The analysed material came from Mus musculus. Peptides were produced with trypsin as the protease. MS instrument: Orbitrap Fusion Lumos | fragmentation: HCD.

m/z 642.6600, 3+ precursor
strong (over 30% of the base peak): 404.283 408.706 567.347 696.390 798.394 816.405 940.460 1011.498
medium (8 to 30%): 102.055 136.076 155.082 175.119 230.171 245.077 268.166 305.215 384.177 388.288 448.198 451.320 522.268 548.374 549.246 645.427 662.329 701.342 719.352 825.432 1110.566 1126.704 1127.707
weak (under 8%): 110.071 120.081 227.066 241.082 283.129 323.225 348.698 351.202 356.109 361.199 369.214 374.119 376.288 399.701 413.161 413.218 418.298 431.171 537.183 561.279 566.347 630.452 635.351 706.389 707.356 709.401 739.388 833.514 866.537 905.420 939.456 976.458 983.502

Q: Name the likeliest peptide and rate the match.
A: [TMTpro]-VYEEDAVPGLTP[Oxidation]C[Carbamidomethyl]R
Certainty: high

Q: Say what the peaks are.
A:
102.055,imm(E)
136.076,imm(Y)
155.082,int PG
175.119,y1
227.066,int ED-H2O
245.077,int ED
268.166,int AVP
305.215,whole tag
356.109,int EED-H2O
369.214,int PGLT
374.119,int EED
376.288,a1
399.701,y7-H2O++
404.283,b1
408.706,y7++
431.171,y3-NH3
448.198,y3
537.183,int YEED
549.246,y4
567.347,b2
662.329,y5
696.390,b3
701.342,y6-H2O
719.352,y6
798.394,y7-H2O
816.405,y7
825.432,b4
940.460,b5
983.502,a6
1011.498,b6
1110.566,b7

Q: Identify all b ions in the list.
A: b1, b2, b3, b4, b5, b6 and b7.